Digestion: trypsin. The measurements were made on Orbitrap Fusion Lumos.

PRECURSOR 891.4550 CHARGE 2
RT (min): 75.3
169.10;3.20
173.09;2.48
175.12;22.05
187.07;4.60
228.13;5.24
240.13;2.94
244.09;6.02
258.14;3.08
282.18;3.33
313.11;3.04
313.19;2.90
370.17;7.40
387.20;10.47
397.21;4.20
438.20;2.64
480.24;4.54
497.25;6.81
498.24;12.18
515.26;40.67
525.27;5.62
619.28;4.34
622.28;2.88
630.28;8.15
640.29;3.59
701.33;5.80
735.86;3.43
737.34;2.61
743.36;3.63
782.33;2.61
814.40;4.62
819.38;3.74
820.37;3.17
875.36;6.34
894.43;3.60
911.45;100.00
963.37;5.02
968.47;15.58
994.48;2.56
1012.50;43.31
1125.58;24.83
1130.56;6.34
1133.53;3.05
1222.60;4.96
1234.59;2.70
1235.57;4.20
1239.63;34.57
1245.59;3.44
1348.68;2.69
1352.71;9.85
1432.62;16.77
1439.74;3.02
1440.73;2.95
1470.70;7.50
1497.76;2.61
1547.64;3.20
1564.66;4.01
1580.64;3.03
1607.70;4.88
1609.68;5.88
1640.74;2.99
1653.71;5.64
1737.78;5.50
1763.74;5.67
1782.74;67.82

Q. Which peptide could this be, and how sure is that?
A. VGEGSLNLTPAIDQPDR
Probability correct: 99%

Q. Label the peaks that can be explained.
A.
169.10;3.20 internal-PA
173.09;2.48 none
175.12;22.05 y1
187.07;4.60 internal-GE
228.13;5.24 internal-LN
240.13;2.94 none
244.09;6.02 internal-DQ
258.14;3.08 a3
282.18;3.33 internal-PAI
313.11;3.04 none
313.19;2.90 none
370.17;7.40 y3-NH3
387.20;10.47 y3
397.21;4.20 internal-PAID
438.20;2.64 none
480.24;4.54 none
497.25;6.81 none
498.24;12.18 none
515.26;40.67 y4
525.27;5.62 b6-H2O
619.28;4.34 none
622.28;2.88 none
630.28;8.15 y5
640.29;3.59 b7-NH3
701.33;5.80 none
735.86;3.43 none
737.34;2.61 none
743.36;3.63 y6
782.33;2.61 none
814.40;4.62 y7
819.38;3.74 none
820.37;3.17 none
875.36;6.34 none
894.43;3.60 y8-NH3
911.45;100.00 y8
963.37;5.02 none
968.47;15.58 none
994.48;2.56 y9-H2O
1012.50;43.31 y9
1125.58;24.83 y10
1130.56;6.34 none
1133.53;3.05 none
1222.60;4.96 y11-NH3
1234.59;2.70 none
1235.57;4.20 none
1239.63;34.57 y11
1245.59;3.44 none
1348.68;2.69 none
1352.71;9.85 y12
1432.62;16.77 none
1439.74;3.02 y13
1440.73;2.95 none
1470.70;7.50 none
1497.76;2.61 none
1547.64;3.20 none
1564.66;4.01 none
1580.64;3.03 none
1607.70;4.88 none
1609.68;5.88 none
1640.74;2.99 none
1653.71;5.64 none
1737.78;5.50 none
1763.74;5.67 none
1782.74;67.82 none
Apparently also in the isolation window: LTSEQAEYLGIPQDGPFKPEHYR/3 at m/z 892.44, with 701.33 -> y5, 1130.56 -> y9, 1245.59 -> y10, 1470.70 -> y12